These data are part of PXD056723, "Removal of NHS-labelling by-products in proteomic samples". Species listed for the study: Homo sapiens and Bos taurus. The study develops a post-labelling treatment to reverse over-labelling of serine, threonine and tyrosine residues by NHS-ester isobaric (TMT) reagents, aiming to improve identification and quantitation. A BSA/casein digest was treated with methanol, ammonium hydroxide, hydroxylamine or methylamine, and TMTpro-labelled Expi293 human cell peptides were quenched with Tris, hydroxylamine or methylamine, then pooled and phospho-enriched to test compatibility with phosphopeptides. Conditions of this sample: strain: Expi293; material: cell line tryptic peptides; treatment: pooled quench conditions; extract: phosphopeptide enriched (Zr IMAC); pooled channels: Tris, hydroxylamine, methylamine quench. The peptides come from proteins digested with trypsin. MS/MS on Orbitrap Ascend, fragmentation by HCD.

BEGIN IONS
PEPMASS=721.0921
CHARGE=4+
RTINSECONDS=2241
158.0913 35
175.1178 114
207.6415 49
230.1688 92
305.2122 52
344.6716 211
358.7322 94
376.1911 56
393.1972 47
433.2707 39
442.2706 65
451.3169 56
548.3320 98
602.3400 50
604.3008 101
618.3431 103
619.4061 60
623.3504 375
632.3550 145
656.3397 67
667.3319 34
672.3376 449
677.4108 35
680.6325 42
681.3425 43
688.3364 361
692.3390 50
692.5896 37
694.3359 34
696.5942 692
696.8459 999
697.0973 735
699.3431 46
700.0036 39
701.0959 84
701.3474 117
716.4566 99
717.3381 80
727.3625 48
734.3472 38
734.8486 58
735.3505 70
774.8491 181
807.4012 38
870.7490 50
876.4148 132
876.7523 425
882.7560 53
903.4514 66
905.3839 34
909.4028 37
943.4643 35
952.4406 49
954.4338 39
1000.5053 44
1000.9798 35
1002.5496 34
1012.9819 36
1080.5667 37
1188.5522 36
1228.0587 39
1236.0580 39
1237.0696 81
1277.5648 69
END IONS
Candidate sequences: {"(+304.21)-QAS(+79.97)DK(+304.21)DDRPFQGEDVENSR": 0.99}
PTMs: a TMTpro tag on the N-terminus, phosphorylation on S3 and a TMTpro tag on K5; Chemical formula: C104[13C]14H188N31[15N]4O46P; Mass error: -5.0 ppm; Intensity explained: 44%; Bond coverage: 9 of 18; Taxon: Homo sapiens; Neutral mass: 2880.339 Da; Residues whose order the peaks leave open: A2-D4, K5-D6, P9-Q11, G12-D14, V15-E16, N17-S18
Peaks accounted for: 158.0913: y1-NH3 | 175.1178: y1 | 305.2122: intact tag | 376.1911: y3 | 433.2707: b1 | 604.3008: y5 | 618.3431: b6-H3PO4^2 | 667.3319: b6^2 | 696.5942: precursor-H3PO4^4 | 696.8459: precursor-H3PO4^4 M+1 | 697.0973: precursor-H3PO4^4 M+2 | 699.3431: y15^3 | 717.3381: y12^2 | 774.8491: y13^2 | 905.3839: y8 | 1277.5648: y11